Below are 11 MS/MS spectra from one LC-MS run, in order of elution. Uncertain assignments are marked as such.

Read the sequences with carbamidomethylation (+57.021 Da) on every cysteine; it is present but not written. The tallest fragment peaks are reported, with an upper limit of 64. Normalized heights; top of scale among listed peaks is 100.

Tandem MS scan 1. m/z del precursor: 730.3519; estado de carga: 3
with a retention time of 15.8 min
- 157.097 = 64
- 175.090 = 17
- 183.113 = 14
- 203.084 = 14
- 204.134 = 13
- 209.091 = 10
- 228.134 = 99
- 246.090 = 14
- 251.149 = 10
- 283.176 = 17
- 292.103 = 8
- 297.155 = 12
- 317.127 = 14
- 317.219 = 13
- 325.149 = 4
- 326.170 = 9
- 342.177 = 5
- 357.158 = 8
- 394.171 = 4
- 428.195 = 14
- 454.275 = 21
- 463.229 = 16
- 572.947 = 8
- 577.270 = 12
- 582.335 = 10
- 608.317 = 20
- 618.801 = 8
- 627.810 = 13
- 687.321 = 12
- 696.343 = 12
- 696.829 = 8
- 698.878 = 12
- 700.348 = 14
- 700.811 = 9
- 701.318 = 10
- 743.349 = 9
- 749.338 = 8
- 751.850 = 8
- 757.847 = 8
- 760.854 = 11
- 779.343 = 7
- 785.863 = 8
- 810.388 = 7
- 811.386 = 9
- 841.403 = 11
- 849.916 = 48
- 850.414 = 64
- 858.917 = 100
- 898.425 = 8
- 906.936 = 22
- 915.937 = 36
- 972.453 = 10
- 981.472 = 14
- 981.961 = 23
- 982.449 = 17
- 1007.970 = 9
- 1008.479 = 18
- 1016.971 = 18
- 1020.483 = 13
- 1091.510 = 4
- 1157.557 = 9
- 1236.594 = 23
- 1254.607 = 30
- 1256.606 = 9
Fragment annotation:
204.134: y2 +GK
317.219: y3 +I
454.275: y4 +H
582.335: y5 +Q
1020.483: y10
1157.557: y11 +H
1254.607: y12 +P
627.810: y12^2
696.343: y13^2 +H
760.854: y14^2 +E
810.388: y15^2 +V
858.917: y16^2 +P
915.937: y17^2 +N
981.472: y18^2 +M
1016.971: y19^2 +A
157.097: b2 +GV
228.134: b3 +A
751.850: y14-H2O^2
849.916: y16-H2O^2
850.414: y16-NH3^2
906.936: y17-H2O^2
972.453: y18-H2O^2
1007.970: y19-H2O^2
1008.479: y19-NH3^2
175.090: internal AM-CO
203.084: internal AM
246.090: internal MN
251.149: internal HI
317.127: internal AMN
326.170: internal PVE
463.229: internal PVEH
Candidate: GVAMNPVEHPHGGGNH(ox)QHIGK
Match confidence: moderate

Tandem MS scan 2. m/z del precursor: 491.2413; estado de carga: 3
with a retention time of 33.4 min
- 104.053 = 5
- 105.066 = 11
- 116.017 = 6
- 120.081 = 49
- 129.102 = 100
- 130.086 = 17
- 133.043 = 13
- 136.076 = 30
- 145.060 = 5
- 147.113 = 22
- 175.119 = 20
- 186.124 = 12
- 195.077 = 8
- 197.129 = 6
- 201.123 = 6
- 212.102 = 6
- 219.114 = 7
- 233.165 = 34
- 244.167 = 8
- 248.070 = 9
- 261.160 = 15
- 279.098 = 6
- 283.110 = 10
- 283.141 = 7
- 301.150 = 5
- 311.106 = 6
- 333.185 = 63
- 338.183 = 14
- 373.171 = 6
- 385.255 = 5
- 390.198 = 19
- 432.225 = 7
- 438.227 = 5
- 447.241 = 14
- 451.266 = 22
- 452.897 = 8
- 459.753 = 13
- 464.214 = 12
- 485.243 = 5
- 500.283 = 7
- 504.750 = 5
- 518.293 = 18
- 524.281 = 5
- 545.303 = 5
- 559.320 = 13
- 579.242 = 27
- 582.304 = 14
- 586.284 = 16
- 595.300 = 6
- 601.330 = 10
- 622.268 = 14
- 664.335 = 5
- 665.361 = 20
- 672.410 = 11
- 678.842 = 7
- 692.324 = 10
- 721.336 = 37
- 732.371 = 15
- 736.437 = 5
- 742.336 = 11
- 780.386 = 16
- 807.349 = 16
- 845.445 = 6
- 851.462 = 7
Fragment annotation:
147.113: y1 +K
390.198: y3 +NE
518.293: y4 +K
665.361: y5 +F
333.185: y5^2
780.386: y6 +D
447.241: y7^2 +L
504.750: y8^2 +D
586.284: y9^2 +Y
678.842: y11^2 +GK
452.897: y11^3
301.150: b3 +N(deam)GK
464.214: b4 +Y
579.242: b5 +D
692.324: b6 +L
807.349: b7 +D
129.102: y1-H2O
130.086: y1-NH3
373.171: y3-NH3
500.283: y4-H2O
283.141: b3-H2O
145.060: a2
186.124: internal GK
279.098: internal YD
120.081: Imm-F
136.076: Imm-Y
Candidate: N(deam)GKYDLDFKNEK
Match confidence: very strong

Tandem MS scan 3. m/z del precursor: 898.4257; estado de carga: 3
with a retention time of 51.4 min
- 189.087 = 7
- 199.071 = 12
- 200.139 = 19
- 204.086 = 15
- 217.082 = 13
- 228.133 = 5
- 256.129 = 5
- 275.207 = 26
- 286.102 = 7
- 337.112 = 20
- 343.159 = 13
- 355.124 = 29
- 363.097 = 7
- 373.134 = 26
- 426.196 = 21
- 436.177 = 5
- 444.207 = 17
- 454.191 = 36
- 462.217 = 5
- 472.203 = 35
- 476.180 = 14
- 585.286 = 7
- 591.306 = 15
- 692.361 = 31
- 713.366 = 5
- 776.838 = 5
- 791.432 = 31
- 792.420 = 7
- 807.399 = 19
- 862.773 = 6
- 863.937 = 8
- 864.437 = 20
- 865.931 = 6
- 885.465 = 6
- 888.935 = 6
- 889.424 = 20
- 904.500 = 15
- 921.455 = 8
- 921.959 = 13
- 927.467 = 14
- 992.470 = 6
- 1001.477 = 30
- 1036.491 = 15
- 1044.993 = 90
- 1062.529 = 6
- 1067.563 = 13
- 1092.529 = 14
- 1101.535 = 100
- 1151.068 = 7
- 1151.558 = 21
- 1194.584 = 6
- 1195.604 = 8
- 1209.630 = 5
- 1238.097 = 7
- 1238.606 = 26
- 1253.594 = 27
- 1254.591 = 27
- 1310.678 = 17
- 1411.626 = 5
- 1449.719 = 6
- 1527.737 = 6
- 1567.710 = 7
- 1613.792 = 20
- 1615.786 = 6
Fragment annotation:
275.207: y2 +KK
591.306: y6
692.361: y7 +T
791.432: y8 +V
904.500: y9 +I
1067.563: y10 +Y
1310.678: y12 +DK
713.366: y13^2 +D
1613.792: y15 +ST
807.399: y15^2
863.937: y16^2 +I
921.455: y17^2 +D
1001.477: y18^2 +C
1044.993: y19^2 +S
1101.535: y20^2 +L
1151.068: y21^2 +V
1194.584: y22^2 +S
1238.097: y23^2 +S
217.082: b2 +ES
992.470: y18-H2O^2
1036.491: y19-NH3^2
1092.529: y20-H2O^2
199.071: b2-H2O
286.102: b3-H2O
373.134: b4-H2O
472.203: b5-H2O
585.286: b6-H2O
189.087: a2
363.097: internal SCD
476.180: internal LSCD
864.437: y16^2 isotope
921.959: y17^2 isotope
1238.606: y23^2 isotope
Candidate: ESSSVLSCDISTDDKYIVTGSGDKK via the M+2 peak
Match confidence: very strong

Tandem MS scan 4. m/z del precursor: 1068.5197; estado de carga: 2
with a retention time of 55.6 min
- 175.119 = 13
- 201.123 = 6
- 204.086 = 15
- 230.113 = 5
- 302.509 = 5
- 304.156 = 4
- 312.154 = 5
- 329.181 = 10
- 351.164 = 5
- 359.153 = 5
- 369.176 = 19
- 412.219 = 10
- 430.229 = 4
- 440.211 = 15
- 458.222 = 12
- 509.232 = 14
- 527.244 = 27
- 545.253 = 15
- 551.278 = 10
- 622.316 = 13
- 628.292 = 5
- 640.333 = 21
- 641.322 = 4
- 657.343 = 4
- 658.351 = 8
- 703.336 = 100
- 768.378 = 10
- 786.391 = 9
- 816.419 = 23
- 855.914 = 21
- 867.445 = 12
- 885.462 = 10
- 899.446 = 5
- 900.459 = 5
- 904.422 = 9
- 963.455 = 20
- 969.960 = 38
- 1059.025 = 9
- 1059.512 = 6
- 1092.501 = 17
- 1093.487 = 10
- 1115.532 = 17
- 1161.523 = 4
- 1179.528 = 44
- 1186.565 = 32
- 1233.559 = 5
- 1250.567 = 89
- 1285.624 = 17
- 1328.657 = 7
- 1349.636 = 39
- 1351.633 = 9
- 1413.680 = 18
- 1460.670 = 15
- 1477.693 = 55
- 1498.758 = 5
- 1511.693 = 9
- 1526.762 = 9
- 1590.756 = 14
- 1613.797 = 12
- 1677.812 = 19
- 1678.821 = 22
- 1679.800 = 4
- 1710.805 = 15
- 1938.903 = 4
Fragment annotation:
175.119: y1 +R
304.156: y2 +E
703.336: y6
816.419: y7 +L
963.455: y8 +M(ox)
1092.501: y9 +E
1179.528: y10 +S
1250.567: y11 +A
1349.636: y12 +V
1477.693: y13 +Q
1590.756: y14 +I
1677.812: y15 +S
458.222: b5
545.253: b6 +S
786.391: b8 +IQ
885.462: b9 +V
1115.532: y10-CH4SO
1161.523: y10-H2O
1186.565: y11-CH4SO
1460.670: y13-NH3
312.154: b3-H2O
369.176: b4-H2O
440.211: b5-H2O
527.244: b6-H2O
640.333: b7-H2O
768.378: b8-H2O
867.445: b9-H2O
201.123: a2
430.229: a5
1059.025: precursor-H2O^2
1059.512: precursor-NH3^2
230.113: internal TGA
329.181: internal SIQ
412.219: internal LPNS
1678.821: y15 isotope
Candidate: EVTGASIQVASEM(ox)LPNSTER via the M+1 peak
Match confidence: very strong

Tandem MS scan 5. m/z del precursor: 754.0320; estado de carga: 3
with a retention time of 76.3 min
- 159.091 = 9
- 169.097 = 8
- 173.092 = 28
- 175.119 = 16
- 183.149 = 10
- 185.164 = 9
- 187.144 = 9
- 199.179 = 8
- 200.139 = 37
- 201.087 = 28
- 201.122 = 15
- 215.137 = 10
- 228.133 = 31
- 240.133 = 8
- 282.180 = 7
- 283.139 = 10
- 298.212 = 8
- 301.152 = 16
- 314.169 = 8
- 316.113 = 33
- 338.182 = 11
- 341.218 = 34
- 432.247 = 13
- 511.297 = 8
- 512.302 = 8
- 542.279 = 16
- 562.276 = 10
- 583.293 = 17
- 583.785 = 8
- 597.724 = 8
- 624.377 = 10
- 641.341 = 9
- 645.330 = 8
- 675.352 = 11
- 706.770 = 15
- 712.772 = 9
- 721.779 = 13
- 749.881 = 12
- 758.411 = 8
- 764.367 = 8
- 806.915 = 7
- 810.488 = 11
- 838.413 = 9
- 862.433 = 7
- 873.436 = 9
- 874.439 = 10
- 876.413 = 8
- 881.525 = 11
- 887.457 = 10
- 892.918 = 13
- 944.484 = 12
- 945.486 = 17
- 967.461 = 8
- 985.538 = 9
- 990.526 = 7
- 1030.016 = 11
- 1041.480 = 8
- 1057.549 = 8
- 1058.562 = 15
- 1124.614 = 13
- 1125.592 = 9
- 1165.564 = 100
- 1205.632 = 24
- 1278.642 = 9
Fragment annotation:
511.297: y4
624.377: y5 +L
810.488: y7 +SV
881.525: y8 +A
1124.614: y10 +NE
749.881: y13^2 +TCL
201.087: b2 +AE
316.113: b3 +D
862.433: y15-NH3^2
173.092: a2
512.302: y4 isotope
Candidate: AEDMAELTCLNEASVLHNLK via the M+2 peak
Match confidence: strong

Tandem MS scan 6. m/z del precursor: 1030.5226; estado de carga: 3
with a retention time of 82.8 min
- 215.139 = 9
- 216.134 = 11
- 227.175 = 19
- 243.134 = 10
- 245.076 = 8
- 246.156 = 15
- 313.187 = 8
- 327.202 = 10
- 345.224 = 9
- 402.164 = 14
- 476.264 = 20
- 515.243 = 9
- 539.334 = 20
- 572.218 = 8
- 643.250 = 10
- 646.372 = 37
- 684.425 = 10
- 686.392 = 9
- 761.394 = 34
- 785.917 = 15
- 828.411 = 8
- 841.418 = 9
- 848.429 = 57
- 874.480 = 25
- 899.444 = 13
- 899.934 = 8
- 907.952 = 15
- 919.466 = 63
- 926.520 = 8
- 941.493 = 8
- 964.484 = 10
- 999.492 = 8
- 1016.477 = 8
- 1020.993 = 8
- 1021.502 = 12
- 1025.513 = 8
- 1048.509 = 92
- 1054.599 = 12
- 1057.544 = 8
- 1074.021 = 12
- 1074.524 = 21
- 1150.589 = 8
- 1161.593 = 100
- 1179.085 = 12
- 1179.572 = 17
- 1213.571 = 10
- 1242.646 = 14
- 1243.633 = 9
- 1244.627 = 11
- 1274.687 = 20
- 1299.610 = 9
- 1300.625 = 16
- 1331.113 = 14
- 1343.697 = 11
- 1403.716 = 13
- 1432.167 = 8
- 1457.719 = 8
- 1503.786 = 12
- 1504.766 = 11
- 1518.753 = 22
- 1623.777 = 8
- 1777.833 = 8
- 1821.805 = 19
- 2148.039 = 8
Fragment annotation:
246.156: y2 +AR
345.224: y3 +V
476.264: y4 +M
646.372: y6 +GI
761.394: y7 +D
848.429: y8 +S
919.466: y9 +A
1048.509: y10 +E
1161.593: y11 +I
1274.687: y12 +I
1403.716: y13 +E
1518.753: y14 +D
227.175: b2 +II
684.425: b6
926.520: b8 +NQ
1054.599: b9 +Q
1242.646: b11 +GM
1343.697: b12 +T
785.917: b14^2 +NL
907.952: b16^2 +DE
964.484: b17^2 +I
899.444: b16-NH3^2
215.139: internal IE-CO
216.134: internal SK
243.134: internal IE
245.076: internal DE
Candidate: IISKIENQQGMTNLDEIIEASDGIMVAR via the M+1 peak
Match confidence: very strong

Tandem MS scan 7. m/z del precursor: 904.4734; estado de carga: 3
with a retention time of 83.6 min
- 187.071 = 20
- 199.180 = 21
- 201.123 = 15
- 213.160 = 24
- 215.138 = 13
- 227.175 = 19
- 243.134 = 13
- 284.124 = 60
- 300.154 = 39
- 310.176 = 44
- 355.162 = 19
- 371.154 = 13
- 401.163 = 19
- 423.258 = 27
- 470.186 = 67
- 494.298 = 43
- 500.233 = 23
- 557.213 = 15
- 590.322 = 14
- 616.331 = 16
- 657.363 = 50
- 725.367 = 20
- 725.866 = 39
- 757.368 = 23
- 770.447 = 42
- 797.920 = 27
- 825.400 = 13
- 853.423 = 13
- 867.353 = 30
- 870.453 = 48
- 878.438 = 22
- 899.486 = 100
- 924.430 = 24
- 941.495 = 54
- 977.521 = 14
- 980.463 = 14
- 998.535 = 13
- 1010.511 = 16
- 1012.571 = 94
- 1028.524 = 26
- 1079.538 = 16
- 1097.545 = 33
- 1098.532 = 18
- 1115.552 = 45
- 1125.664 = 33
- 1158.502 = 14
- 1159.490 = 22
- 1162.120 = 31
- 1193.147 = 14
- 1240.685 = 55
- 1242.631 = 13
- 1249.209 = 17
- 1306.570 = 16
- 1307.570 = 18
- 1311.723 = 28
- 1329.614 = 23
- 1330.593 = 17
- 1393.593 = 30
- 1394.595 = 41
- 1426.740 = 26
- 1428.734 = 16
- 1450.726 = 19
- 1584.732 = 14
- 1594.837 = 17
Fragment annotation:
310.176: y2 +YK
423.258: y3 +L
494.298: y4 +A
657.363: y5 +Y
770.447: y6 +L
899.486: y7 +E
1012.571: y8 +L
1125.664: y9 +L
1240.685: y10 +D
1311.723: y11 +A
1426.740: y12 +D
1594.837: y14 +PA
797.920: y14^2
401.163: b4
500.233: b5 +V
757.368: b7 +KE
870.453: b8 +L
941.495: b9 +A
1028.524: b10 +S
1115.552: b11 +S
1584.732: b16
853.423: b8-NH3
1010.511: b10-H2O
1097.545: b11-H2O
1098.532: b11-NH3
187.071: internal AD
199.180: internal LL-CO
215.138: internal EL-CO
227.175: internal LL
243.134: internal EL
284.124: internal PAD
300.154: internal ADL
355.162: internal PADA
371.154: internal SPAD
470.186: internal PADAD
Candidate: AAEEVKELASSPADADLLELYALYK via the M+2 peak
Match confidence: very strong

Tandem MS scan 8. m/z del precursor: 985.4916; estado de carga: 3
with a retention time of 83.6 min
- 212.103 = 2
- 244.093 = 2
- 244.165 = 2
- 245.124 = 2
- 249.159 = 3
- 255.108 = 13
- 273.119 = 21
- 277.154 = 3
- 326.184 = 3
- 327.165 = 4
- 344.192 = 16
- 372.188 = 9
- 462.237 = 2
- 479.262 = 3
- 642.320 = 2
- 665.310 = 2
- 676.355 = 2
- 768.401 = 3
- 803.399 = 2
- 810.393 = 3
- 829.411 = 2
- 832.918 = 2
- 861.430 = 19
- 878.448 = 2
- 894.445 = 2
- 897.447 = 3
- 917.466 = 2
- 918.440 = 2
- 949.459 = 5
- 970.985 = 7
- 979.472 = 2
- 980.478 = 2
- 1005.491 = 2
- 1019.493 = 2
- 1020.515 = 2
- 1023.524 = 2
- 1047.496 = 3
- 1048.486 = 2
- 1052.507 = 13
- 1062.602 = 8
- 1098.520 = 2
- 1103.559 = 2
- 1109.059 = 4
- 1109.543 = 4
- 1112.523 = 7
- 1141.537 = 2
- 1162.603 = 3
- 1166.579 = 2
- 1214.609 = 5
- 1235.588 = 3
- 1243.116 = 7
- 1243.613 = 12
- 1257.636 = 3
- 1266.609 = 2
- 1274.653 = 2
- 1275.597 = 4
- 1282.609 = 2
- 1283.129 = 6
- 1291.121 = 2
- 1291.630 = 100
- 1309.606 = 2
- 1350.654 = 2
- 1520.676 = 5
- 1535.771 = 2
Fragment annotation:
344.192: y5^2
1062.602: y8 +YVL
1535.771: y13
768.401: y13^2
832.918: y14^2 +E
897.447: y15^2 +E
970.985: y16^2 +F
1052.507: y17^2 +Y
1109.059: y18^2 +I
1214.609: y20^2 +PN
1243.116: y21^2 +G
1291.630: y22^2 +P
894.445: y23^3 +V
273.119: b3 +GTN
372.188: b4 +V
1257.636: y10-NH3
1282.609: y22-H2O^2
1283.129: y22-NH3^2
255.108: b3-H2O
245.124: a3
979.472: precursor-NH3^3
212.103: internal PN
244.093: internal NE
249.159: internal IY-CO
277.154: internal IY
479.262: internal PGPNI
642.320: internal PGPNIY
1243.613: y21^2 isotope
Candidate: GTNVPGPNIYFEEGGFPDYVLNEIRR via the M+1 peak
Match confidence: strong

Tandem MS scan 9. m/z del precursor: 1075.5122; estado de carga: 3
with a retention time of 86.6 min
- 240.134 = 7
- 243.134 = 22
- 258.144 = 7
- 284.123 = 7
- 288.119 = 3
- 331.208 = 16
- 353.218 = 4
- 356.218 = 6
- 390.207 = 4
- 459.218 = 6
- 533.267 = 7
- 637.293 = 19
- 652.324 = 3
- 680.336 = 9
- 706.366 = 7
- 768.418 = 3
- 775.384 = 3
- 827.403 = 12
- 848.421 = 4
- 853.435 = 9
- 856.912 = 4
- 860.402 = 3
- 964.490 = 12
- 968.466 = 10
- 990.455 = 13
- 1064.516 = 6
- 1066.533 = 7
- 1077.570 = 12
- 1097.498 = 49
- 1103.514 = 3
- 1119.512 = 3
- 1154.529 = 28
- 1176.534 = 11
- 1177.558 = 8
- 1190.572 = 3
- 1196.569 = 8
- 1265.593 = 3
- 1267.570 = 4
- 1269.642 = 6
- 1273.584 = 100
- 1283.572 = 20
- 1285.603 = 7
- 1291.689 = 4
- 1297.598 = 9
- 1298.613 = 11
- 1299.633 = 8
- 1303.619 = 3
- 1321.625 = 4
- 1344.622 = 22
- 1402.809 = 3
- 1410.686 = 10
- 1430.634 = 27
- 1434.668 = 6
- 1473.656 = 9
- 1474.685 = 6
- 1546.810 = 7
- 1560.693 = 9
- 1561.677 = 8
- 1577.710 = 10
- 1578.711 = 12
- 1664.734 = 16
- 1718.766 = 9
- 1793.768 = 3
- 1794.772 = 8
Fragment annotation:
331.208: y3 +GVR
533.267: y5 +SD
680.336: y6 +F
827.403: y7 +F
990.455: y8 +Y
1119.512: y9 +E
1176.534: y10 +G
1273.584: y11 +P
637.293: y11^2
1344.622: y12 +A
1473.656: y13 +E
1560.693: y14 +S
1718.766: y16 +GT
258.144: b3 +GLS
1064.516: b11
1474.685: y29-H2O^2
240.134: b3-H2O
353.218: b4-H2O
768.418: b9-H2O
1103.514: b12-H2O
284.123: internal PGE
288.119: internal SEA
Candidate: GLSIGASTVM(ox)MGSLLAGTSEAPGEYFFSDGVR via the M+1 peak
Match confidence: weak
Other contenders: GLSIGASTVMM(ox)GSLLAGTSEAPGEYFFSDGVR via the M+1 peak (very weak)
These differ only in where the modification sits.

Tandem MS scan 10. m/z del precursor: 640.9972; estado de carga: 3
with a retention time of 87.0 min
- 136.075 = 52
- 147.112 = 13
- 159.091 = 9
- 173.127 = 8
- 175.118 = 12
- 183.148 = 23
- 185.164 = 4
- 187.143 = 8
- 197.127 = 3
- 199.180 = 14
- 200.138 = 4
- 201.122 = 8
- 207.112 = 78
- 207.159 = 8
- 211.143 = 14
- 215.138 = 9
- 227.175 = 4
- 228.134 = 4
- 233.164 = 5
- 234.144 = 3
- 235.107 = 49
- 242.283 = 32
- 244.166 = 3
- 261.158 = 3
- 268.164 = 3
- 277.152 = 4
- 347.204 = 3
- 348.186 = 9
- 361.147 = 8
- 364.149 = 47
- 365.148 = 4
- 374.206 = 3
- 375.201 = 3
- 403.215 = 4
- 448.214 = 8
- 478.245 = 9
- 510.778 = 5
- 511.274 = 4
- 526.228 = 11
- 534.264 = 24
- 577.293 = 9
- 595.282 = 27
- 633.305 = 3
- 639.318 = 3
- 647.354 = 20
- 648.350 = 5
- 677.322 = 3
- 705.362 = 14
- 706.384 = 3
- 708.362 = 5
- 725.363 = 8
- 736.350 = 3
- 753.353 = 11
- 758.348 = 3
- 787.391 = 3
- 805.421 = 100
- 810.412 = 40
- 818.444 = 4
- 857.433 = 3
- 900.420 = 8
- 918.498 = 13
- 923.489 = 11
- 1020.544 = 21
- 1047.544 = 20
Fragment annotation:
147.112: y1 +K
234.144: y2 +S
348.186: y3 +N
534.264: y4 +W
647.354: y5 +L
810.412: y6 +Y
923.489: y7 +I
1020.544: y8 +P
510.778: y8^2
526.228: b4
639.318: b5 +I
753.353: b6 +N
900.420: b7 +F
361.147: b3-H2O
725.363: a6
374.206: internal PIY
375.201: internal FIN
136.075: Imm-Y
159.091: Imm-W
Candidate: YSQFINFPIYLWNSK via the M+1 peak
Match confidence: very strong

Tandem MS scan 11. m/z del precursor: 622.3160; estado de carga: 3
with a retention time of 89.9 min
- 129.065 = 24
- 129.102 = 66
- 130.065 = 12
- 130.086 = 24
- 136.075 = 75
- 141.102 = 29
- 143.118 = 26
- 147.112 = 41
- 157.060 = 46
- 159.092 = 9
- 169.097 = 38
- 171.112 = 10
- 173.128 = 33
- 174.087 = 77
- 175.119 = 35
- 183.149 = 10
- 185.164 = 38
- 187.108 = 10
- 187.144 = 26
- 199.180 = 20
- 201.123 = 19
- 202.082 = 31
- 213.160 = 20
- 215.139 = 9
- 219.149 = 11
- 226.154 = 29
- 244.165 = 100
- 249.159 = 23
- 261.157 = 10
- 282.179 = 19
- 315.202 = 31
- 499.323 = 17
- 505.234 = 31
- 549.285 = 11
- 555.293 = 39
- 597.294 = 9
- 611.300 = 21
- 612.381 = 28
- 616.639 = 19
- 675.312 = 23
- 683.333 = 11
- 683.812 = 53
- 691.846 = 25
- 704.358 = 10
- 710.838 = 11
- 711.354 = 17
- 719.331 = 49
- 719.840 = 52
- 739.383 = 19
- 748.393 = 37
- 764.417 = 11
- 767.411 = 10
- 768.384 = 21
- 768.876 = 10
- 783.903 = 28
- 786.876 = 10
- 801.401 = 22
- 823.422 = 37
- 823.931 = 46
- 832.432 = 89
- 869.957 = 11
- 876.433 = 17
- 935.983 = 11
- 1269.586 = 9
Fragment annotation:
147.112: y1 +K
244.165: y2 +P
315.202: y3 +A
499.323: y5 +AI
691.846: y12^2
748.393: y13^2 +I
783.903: y14^2 +A
832.432: y15^2 +P
555.293: y15^3
202.082: b2 +NS
129.102: y1-H2O
130.086: y1-NH3
226.154: y2-H2O
683.333: y12-NH3^2
739.383: y13-H2O^2
823.422: y15-H2O^2
174.087: a2
616.639: precursor-NH3^3
282.179: internal PAI
823.931: y15-H2O^2 isotope
Candidate: NSPAIIFIDELDAIAPK plus a calcium ion in place of two protons (+37.947 Da), site not determined
Match confidence: strong

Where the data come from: This one is from Nasonia vitripennis. The digest was prepared with trypsin. Instrument for these spectra: Q Exactive HF.